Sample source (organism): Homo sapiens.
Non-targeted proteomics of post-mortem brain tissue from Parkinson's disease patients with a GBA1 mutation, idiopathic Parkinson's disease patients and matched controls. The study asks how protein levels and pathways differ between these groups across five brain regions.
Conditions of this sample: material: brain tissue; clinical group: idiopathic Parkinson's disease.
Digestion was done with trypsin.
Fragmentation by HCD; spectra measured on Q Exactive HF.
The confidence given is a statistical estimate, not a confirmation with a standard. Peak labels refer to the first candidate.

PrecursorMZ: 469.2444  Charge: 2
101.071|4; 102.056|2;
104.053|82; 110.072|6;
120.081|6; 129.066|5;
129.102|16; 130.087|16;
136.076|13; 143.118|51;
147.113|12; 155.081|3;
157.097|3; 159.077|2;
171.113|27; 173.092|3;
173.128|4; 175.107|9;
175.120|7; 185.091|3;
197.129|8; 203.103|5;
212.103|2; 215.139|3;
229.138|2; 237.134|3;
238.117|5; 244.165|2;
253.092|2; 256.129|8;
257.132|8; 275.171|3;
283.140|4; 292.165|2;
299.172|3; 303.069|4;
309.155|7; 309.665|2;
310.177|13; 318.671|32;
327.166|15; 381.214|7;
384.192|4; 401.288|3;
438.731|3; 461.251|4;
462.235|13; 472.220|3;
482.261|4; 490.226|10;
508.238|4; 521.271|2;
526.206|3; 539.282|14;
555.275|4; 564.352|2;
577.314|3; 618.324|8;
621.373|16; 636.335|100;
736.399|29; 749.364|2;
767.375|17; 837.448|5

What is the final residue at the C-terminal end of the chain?
It is lysine (K).

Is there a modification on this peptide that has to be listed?
No, nothing to report.

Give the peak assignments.
y1 at 147.113 | y2 at 310.177 | y3 at 381.214 | y4 at 482.261 | y5 at 539.282 | y6 at 636.335 | y6^2 at 318.671 | y7 at 767.375 | y7^2 at 384.192 | b2 at 171.113 | y1-18 at 129.102 | y1-17 at 130.087 | y2-18 at 292.165 | y5-18 at 521.271 | y6-18 at 618.324 | y6-18^2 at 309.665 | y7-18 at 749.364 | a2 at 143.118 | internal-PG at 155.081 | internal-GT at 159.077 | internal-TA at 173.092 | internal-PGT-18 at 238.117 | internal-PGT at 256.129 | internal-PGTA at 327.166 | M immonium at 104.053 | Y immonium at 136.076

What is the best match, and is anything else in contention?
GLMPGTAYK
P(correct): 99%
Further peaks fit a co-eluting peptide: TTDGYLLR (2+, m/z 469.75): y1 at 175.120 | b2 at 203.103 | y3 at 401.288 | y4 at 564.352 | y5 at 621.373 | y6 at 736.399 | y7 at 837.448